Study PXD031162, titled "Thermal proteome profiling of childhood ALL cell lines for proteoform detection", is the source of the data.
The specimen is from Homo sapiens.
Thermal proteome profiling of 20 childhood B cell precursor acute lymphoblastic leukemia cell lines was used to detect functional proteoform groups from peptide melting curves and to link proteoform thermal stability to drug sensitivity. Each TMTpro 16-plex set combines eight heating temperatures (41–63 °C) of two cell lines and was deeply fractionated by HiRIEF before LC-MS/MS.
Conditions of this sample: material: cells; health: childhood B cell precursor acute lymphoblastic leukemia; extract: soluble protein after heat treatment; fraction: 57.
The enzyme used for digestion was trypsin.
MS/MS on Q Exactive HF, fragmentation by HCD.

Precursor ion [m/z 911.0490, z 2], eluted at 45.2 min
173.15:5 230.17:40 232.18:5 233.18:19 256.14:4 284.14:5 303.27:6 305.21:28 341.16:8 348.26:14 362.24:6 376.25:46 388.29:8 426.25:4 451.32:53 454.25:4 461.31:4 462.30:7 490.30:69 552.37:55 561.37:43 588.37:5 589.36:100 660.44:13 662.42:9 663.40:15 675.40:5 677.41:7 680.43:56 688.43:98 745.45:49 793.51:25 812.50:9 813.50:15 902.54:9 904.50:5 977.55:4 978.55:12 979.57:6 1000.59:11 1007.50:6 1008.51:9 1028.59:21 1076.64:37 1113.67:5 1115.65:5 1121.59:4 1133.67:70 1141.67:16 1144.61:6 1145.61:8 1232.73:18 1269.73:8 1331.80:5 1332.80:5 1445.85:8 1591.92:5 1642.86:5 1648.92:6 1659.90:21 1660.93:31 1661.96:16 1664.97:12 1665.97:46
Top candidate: [TMTpro]-ANVVGPWIQTK[TMTpro] (confidence 99%)
Mods: a TMTpro tag on the N-terminus and a TMTpro tag on K11 | Molecular formula: C72[13C]14H139N17[15N]4O21 | Monoisotopic mass: 1820.0805 Da | Intensity explained: 73% | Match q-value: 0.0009 | From protein: Alpha-actinin-4 (ACTN4, O43707) | Protein positions: 658-668 | Observed mass: 1820.083 Da | Termini: one end was not made by the enzyme
Annotation: 256.14 PW-CO internal | 284.14 PW internal | 305.21 cleaved tag | 341.16 GPW internal | 348.26 a1 | 376.25 b1 | 451.32 y1 | 454.25 GPWI internal | 462.30 a2 | 490.30 b2 | 552.37 y2 | 561.37 a3 | 589.36 b3 | 660.44 a4 | 662.42 y3-H2O | 663.40 y3-NH3 | 680.43 y3 | 688.43 b4 | 745.45 b5 | 793.51 y4 | 902.54 prec-NH3++ | 1000.59 a7 | 1028.59 b7 | 1076.64 y6 | 1113.67 a8 | 1115.65 y7-H2O | 1133.67 y7 | 1141.67 b8 | 1232.73 y8 | 1269.73 b9 | 1331.80 y9 | 1332.80 y9 isotope | 1445.85 y10